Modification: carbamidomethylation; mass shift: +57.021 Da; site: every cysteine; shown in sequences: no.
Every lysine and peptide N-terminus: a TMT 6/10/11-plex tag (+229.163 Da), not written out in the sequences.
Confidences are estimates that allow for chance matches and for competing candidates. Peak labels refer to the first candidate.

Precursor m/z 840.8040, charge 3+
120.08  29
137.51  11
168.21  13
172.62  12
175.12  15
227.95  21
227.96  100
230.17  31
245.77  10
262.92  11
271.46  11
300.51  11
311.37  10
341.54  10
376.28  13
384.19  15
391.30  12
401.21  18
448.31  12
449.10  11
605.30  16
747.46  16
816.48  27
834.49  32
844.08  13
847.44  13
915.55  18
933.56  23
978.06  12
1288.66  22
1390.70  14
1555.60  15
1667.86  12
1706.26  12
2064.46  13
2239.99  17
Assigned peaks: [(120.08, "immonium F"), (175.12, "y(1)"), (230.17, "whole tag"), (384.19, "y(3)-NH3"), (401.21, "y(3)"), (605.30, "y(5)"), (747.46, "b(5)"), (816.48, "b(6)-H2O"), (834.49, "b(6)"), (915.55, "b(7)-H2O"), (933.56, "b(7)"), (1288.66, "y(12)")]
Call: LSLFGSVVVTGGNTLLQGFPER (fairly high, 90%)
Elemental formula: C112[13C]4H187N28[15N]O33
Mass error: -1.9 ppm
Intensity explained: 40%
Cleavages seen: 7 of 21
Taxon: Drosophila melanogaster
Stretches of unproven order: L1-G5, V8-T10, G11-Q17, G18-F19, P20-E21

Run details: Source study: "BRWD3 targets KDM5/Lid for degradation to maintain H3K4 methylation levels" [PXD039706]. Sample source (organism): Drosophila melanogaster. Conditions of this sample: material: embryos; time: 18-24 h after egg laying; extract: anti-HA immunoprecipitation; mixed conditions: BRWD3-HA IP and Oregon-R control IP, 3 replicates each. Digestion enzyme: trypsin. Run on Orbitrap Fusion, fragmented with HCD.